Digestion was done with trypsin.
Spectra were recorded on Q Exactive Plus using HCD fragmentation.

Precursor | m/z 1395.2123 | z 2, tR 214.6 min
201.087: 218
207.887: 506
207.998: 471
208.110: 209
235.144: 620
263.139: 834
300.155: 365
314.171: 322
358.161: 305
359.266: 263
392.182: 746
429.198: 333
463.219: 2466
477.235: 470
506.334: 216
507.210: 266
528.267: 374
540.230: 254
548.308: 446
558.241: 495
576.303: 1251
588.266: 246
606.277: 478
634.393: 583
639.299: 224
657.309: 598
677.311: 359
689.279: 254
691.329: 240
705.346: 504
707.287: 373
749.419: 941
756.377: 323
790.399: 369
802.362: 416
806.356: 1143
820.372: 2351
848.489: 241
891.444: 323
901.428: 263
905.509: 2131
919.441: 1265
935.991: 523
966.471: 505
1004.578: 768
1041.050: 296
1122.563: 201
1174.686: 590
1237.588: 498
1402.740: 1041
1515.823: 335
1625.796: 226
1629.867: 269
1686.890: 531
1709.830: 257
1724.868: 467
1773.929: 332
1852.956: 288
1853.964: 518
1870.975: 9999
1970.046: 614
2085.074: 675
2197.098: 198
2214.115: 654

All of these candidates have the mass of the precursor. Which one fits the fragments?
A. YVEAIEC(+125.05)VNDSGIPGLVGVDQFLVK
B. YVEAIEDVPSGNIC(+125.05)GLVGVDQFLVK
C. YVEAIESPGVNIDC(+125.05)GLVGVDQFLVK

Pick B, YVEAIEDVPSGNIC(+125.05)GLVGVDQFLVK. Ion types: b and y; matched: 15 for A, 25 for B and 16 for C.

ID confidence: 99%
Peaks accounted for: 1870.98 (y17) | 463.22 (b4) | 820.37 (b7) | 905.51 (y8) | 919.44 (b8) | 576.30 (b5) | 1402.74 (y12) | 749.42 (y6) | 263.14 (b2) | 1004.58 (y9) | 392.18 (b3) | 2085.07 (y19) | 2214.12 (y20) | 235.14 (a2) | 1970.05 (y18) | 1174.69 (y11) | 634.39 (y5) | 1686.89 (y15) | 935.99 (y17^2) | 1853.96 (y17-17) | 705.35 (b6) | 548.31 (a5) | 802.36 (b7-18) | 300.16 (internal VEA) | 1515.82 (y13) | 429.20 (internal AIED) | 1773.93 (y16) | 891.44 (a8) | 314.17 (internal EAI) | 358.16 (internal IED) | 1852.96 (y17-18) | 1629.87 (y14) | 901.43 (b8-18) | 359.27 (y3) | 848.49 (y7) | 201.09 (internal EA) | 506.33 (y4) | 2197.10 (y20-17)